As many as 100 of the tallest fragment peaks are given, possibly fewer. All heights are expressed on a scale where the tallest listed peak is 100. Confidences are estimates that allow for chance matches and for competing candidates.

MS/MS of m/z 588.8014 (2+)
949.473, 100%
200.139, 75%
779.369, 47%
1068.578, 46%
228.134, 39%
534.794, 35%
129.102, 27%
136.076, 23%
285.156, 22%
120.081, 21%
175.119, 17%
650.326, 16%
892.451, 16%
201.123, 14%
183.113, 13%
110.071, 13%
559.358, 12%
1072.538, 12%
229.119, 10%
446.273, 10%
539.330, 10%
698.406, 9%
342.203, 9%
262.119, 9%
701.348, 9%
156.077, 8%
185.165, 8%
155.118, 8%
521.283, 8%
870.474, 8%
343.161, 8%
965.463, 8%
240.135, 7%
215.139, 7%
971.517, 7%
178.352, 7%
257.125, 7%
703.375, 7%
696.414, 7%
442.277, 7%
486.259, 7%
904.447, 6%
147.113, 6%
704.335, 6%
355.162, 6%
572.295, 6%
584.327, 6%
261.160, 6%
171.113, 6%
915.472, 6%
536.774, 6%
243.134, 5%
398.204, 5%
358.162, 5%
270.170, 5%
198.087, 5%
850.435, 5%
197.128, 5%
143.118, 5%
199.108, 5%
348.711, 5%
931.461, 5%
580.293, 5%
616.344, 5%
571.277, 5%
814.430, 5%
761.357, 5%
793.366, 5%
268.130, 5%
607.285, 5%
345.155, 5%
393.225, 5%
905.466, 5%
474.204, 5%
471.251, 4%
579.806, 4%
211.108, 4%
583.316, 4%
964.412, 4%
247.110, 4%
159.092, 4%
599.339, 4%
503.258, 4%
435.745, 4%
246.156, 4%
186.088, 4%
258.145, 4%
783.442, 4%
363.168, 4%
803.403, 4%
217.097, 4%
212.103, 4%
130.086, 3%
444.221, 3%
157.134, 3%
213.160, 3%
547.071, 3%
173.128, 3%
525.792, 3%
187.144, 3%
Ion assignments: 949.473 -> y8, 200.139 -> a2, 779.369 -> y6, 228.134 -> b2, 285.156 -> b3, 120.081 -> immonium F, 175.119 -> y1, 650.326 -> y5, 892.451 -> y7, 521.283 -> y4, 931.461 -> b8, 580.293 -> precursor-NH3^2+, 761.357 -> y6-H2O, 268.130 -> b3-NH3, 393.225 -> y3, 211.108 -> b2-NH3, 246.156 -> y2
Match: NLGIEEQFAR
Estimated probability: 90%
Other possibilities: none close
Formula: C51H81N15O17
Precursor error: -4.4 ppm
Intensity explained: 39%
Backbone bonds with an ion: 8 of 9
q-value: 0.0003
Precursor neutral mass: 1175.588 Da
Likely also present: KELDLVPTSSHLSLAR/3 at m/z 589.33, with 258.145 -> b2, 446.273 -> y4, 486.259 -> b4, 559.358 -> y5, 599.339 -> b5, 696.414 -> y6, 698.406 -> b6, 870.474 -> y8, 1068.578 -> y10

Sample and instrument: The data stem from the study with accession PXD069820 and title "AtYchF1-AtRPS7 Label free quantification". The sample analysed here came from Arabidopsis thaliana. Recorded for this sample: material: whole seedlings; time: 11 days old. The peptides result from digestion with trypsin. MS/MS on Orbitrap Fusion Lumos, fragmentation by HCD.